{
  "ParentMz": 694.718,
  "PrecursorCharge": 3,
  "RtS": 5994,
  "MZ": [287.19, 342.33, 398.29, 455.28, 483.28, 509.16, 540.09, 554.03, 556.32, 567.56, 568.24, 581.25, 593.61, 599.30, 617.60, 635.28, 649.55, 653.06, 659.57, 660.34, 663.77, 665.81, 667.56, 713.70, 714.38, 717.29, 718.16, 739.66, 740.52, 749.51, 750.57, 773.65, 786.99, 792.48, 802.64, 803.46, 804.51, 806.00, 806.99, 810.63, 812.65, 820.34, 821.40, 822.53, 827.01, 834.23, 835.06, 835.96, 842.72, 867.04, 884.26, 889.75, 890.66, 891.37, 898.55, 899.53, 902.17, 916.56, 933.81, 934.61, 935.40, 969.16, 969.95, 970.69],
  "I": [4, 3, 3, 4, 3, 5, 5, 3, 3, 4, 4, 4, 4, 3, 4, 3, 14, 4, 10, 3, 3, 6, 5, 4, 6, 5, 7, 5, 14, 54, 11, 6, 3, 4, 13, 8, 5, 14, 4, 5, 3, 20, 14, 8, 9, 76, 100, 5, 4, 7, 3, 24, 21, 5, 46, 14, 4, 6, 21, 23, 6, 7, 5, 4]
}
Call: SGAAQGLAEVM(ox)AGLGVEK(+4)LEK(+4)
Confidence: 99%
Lower-ranked matches: none close
Chemical formula: C88H144[2H]8N24O31S
Share of listed intensity explained: 39%
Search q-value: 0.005
Precursor neutral mass: 2081.132 Da
Stretches of unproven order: S1-A3, A8-E9, V10-L14, G15-K21
Interpreted peaks: 287.19: b4 | 649.55: y12^2 | 740.52: y14-18^2 | 749.51: y14^2 | 792.48: y7-18 | 806.00: y15^2 | 810.63: y7 | 834.23: y16^2 | 889.75: y17-18^2 | 898.55: y17^2 | 933.81: y18^2

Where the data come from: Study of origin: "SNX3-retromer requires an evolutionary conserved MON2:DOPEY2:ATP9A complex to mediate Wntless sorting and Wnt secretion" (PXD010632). Taxonomy: Homo sapiens. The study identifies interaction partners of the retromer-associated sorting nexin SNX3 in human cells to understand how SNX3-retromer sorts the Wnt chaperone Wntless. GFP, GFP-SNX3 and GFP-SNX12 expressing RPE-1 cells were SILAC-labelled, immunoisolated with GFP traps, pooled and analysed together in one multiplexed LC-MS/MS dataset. Sample conditions: strain: RPE-1; material: cell lysate; extract: GFP nanotrap immunoprecipitation; silac channels: GFP (light), GFP-SNX3 (medium), GFP-SNX12 (heavy). Cleaved with trypsin. Fragmentation by CID; spectra measured on LTQ Orbitrap Velos. The fragment scans are low resolution (about ±0.5 m/z).